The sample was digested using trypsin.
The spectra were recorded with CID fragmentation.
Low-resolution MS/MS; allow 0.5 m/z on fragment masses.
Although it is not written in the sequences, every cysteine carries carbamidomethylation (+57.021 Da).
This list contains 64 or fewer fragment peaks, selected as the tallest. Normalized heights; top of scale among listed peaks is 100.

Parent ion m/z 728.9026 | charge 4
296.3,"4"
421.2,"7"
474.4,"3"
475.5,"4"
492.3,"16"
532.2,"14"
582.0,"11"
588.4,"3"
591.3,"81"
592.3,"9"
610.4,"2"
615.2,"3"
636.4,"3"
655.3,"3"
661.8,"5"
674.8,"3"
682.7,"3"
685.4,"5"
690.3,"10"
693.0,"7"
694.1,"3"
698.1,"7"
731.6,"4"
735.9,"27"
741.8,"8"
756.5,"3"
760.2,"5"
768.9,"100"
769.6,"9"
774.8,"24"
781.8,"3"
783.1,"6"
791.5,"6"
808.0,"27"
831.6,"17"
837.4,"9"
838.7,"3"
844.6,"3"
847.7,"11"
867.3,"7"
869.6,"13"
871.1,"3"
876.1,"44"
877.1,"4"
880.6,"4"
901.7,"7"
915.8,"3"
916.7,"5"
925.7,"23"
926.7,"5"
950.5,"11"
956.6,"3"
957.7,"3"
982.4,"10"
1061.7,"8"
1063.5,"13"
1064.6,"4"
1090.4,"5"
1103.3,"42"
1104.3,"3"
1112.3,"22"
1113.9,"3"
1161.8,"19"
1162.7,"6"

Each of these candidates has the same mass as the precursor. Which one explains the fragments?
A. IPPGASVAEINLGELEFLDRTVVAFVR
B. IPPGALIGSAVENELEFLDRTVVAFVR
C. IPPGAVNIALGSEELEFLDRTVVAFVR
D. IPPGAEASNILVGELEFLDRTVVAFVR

D (IPPGAEASNILVGELEFLDRTVVAFVR). A count of matched b and y ions gives 21 for A, 19 for B, 19 for C and 28 for D.

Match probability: 0.99
Interpreted peaks: 421.2 (y3); 492.3 (y4); 532.2 (b11++ or y9++); 582.0 (b12++); 588.4 (y10++); 591.3 (y5); 592.3 (y5 M+1); 610.4 (b13++); 636.4 (b7); 674.8 (b14++); 690.3 (y6); 783.1 (y13++); 791.5 (y7); 837.4 (b9); 847.7 (y14++); 869.6 (b17++); 876.1 (y15++); 925.7 (y16++); 950.5 (b10); 982.4 (y17++); 1061.7 (b20++); 1063.5 (b11); 1064.6 (b11 M+1); 1103.3 (b21-H2O++); 1112.3 (b21++); 1161.8 (b22++)